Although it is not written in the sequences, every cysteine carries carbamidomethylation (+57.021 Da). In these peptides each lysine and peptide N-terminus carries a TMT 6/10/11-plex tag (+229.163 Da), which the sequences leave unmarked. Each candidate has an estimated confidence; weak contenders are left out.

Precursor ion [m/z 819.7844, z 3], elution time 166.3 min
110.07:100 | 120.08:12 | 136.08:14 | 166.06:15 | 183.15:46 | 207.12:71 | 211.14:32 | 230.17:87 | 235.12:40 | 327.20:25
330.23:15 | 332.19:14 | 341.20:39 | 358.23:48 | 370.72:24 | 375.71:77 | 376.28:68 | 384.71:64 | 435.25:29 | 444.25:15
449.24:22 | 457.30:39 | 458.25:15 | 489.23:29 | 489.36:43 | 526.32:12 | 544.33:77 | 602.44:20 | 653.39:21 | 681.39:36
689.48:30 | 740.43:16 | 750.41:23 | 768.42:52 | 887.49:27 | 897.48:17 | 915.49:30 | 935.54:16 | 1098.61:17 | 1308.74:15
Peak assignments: 376.28 (y1+ +K), 489.36 (y2+ +L), 602.44 (y3+ +L), 689.48 (y4+ +S), 935.54 (y6+ +DM), 1098.61 (y7+ +Y), 1308.74 (y9+ +PL), 358.23 (b1+ +Q), 457.30 (b2+ +V), 544.33 (b3+ +S), 681.39 (b4+ +H), 341.20 (b4++), 768.42 (b5+ +S), 384.71 (b5++), 915.49 (b6+ +F), 458.25 (b6++), 526.32 (b3-H2O+), 332.19 (b4-H2O++), 750.41 (b5-H2O+), 375.71 (b5-H2O++), 897.48 (b6-H2O+), 449.24 (b6-H2O++), 330.23 (a1+), 653.39 (a4+), 740.43 (a5+), 887.49 (a6+), 183.15 (int(PL-CO)), 207.12 (int(PH-CO)), 211.14 (int(PL)), 235.12 (int(PH)), 489.23 (int(PLYD)), 110.07 (imm H), 120.08 (imm F), 136.08 (imm Y), 230.17 (whole tag)
Candidate: QVSHSFPHPLYDMSLLK (prob. 0.99)
Mods: only the fixed ones; Chemical formula: C108[13C]8H179N25[15N]2O29S; Backbone bonds with an ion: 13 of 16; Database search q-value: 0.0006; Source protein: Prostate-specific antigen (KLK3, P07288); Species: Homo sapiens; Measured neutral mass: 2456.331 Da; Specificity: one end was not made by the enzyme; Stretches of unproven order: P7-H8, P9-L10, D12-M13

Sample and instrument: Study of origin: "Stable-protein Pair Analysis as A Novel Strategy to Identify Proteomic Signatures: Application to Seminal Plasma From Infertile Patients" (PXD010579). Sampled organism(s): Homo sapiens. The study sought seminal plasma proteome signatures of infertile men grouped by semen parameters (normozoospermic, asthenozoospermic, oligozoospermic, azoospermic; 4 each). It used TMT 10-plex quantification in two multiplex pools, each with 8 patient samples plus a pooled internal control, and analysed stable-protein pairs. The single deposited run is one multiplexed pool mixing several patient groups. The sample: material: seminal plasma. The peptides come from proteins digested with trypsin. MS instrument: LTQ Orbitrap Velos | fragmentation: HCD.